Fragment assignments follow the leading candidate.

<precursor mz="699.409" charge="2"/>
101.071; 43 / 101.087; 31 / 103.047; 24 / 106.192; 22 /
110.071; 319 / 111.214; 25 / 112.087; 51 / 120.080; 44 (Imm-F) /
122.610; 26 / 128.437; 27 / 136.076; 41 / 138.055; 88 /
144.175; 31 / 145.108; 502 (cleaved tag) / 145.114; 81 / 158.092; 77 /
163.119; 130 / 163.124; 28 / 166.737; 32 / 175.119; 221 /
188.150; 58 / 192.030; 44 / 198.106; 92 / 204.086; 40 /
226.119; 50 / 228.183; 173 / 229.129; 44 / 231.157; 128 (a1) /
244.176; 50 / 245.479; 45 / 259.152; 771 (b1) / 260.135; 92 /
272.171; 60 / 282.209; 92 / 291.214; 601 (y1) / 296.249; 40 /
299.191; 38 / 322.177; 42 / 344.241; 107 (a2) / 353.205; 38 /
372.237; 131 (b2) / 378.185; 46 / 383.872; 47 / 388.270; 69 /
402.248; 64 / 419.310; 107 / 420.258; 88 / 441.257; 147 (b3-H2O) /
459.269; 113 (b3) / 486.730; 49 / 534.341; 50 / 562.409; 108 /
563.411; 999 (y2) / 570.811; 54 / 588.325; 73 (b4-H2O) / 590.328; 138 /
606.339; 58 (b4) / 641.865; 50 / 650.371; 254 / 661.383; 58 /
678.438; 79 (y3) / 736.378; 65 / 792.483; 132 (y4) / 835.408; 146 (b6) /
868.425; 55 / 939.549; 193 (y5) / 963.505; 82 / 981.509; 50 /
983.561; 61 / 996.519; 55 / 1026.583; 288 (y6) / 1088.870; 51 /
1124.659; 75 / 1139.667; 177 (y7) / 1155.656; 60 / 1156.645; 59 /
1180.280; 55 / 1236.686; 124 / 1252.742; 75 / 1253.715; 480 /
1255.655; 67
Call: [+144.1021]-NISFNDK[+144.1021]K[+144.1021] [0.99]
Chemical formula: C54[13C]9H104N15[15N]3O17
Calculated mass: 1396.8040 Da
Matched intensity: 49%
Bond coverage: 7 of 7
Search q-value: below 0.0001
Neutral mass: 1396.803 Da

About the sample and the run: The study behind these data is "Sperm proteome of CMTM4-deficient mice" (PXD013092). Source species: Mus musculus. Experimental condition: material: sperm; itraq mix: Cmtm4 knockout and wild type. Digest: trypsin. Mass spectrometer: Q Exactive.